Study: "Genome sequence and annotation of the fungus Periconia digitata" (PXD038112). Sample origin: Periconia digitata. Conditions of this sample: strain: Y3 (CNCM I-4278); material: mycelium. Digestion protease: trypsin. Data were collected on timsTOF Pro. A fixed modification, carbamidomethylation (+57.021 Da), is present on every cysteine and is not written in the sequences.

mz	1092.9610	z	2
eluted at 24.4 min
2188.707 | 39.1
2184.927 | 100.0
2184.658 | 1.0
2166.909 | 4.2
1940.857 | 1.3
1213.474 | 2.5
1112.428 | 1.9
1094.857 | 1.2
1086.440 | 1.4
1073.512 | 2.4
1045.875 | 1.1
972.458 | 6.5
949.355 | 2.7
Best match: DGASSCSGQVYTPLGDGPSDSK
ID confidence: 60%
Annotation:
y10	972.458
y11	1073.512
b11	1112.428
b12	1213.474
p	2184.927